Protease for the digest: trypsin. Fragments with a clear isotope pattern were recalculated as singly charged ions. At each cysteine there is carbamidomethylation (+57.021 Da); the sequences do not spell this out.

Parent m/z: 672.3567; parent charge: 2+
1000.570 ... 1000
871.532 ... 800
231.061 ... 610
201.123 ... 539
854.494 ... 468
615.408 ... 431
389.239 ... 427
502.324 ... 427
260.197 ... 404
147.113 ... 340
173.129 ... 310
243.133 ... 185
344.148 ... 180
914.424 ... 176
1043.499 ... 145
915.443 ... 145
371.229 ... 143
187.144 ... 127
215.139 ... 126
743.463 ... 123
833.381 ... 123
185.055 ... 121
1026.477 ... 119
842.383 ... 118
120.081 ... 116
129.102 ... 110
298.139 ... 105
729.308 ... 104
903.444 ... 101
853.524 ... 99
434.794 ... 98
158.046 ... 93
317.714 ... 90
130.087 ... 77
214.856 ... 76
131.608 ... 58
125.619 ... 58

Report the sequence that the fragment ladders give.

The precursor is at m/z 672.3567, its charge is 2+, and its neutral mass is 1342.699 Da.

The y series goes from the C-terminus, and its starting value is water plus a proton (19.018):
y1 147.113: +128.095 = K
y2 260.197: +113.084 = L/I
y3 389.239: +129.042 = E
y4 502.324: +113.085 = L/I
y5 615.408: +113.084 = L/I
y6 743.463: +128.055 = Q
y7 871.532: +128.069 = Q
y8 1000.570: +129.038 = E
From the last y ion to the intact peptide (MH+): 343.14 = a gap of unknown composition

b series, N-terminal residue first, counted from a proton (1.007):
b2 231.061: +230.054 = a gap consistent with D + D
b3 344.148: +113.087 = L/I
b? 729.308: +385.160 = a gap of unknown composition
b? 842.383: +113.075 = L/I

Combined: <230.054>LEQQLLELK. These steps give only the mass of each gap. I and L are not distinguished.

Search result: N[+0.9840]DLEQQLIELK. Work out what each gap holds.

230.054: N[+0.9840]D, 230.054 by calculation
Total: 1342.698 Da calculated, 1342.699 Da from the precursor.

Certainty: 0.99
Peak labels:
129.102	y1-H2O
130.087	y1-NH3
147.113	y1
215.139	internal LE-CO
231.061	b2
243.133	internal LE
260.197	y2
344.148	b3
371.229	y3-H2O
389.239	y3
502.324	y4
615.408	y5
729.308	b6
743.463	y6
842.383	b7
853.524	y7-H2O
854.494	y7-NH3
871.532	y7
1000.570	y8